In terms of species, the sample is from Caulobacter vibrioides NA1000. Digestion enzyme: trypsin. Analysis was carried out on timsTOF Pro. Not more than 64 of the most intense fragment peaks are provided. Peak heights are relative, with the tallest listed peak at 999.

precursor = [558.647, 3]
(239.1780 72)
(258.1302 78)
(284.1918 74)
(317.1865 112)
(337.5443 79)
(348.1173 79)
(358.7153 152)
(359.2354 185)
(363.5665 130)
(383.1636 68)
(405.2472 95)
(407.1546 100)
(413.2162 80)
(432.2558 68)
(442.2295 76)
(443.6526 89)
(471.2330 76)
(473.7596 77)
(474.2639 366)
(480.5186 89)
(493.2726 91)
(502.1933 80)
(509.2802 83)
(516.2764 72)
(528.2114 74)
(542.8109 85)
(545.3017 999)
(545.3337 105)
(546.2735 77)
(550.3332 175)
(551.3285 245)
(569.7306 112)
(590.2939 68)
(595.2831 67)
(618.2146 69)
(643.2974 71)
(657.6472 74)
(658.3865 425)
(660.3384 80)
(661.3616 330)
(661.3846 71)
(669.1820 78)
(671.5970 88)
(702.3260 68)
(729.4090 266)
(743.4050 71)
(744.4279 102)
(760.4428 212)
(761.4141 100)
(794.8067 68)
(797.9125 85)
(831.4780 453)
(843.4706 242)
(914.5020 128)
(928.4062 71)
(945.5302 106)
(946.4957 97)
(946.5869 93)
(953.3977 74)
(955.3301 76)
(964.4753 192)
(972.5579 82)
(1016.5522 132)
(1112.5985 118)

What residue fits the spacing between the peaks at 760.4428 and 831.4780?
They sit 71.0352 apart, and that matches alanine (A) (residue mass 71.0371).

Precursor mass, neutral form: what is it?
The m/z less the proton mass (1.00728), all multiplied by 3, is 1672.919 Da.

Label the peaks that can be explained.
{"y3+ +AIR": 359.24, "y4+ +D": 474.26, "y5+ +A": 545.30, "y6+ +I": 658.39, "y8+ +NA": 843.47, "y9+ +A": 914.50, "b3+ +KLY": 405.25, "b5+ +QQ": 661.36, "b6+ +V": 760.44, "b7+ +A": 831.48, "b8+ +N": 945.53, "b9+ +A": 1016.55, "b4-NH3+": 516.28, "b6-NH3+": 743.41, "b10-NH3+": 1112.60, "internal-QVAN": 413.22}

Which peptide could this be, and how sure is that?
KLYQQVANAIADAIR (confident, 99%)

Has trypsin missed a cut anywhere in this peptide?
Yes, 1: after K1.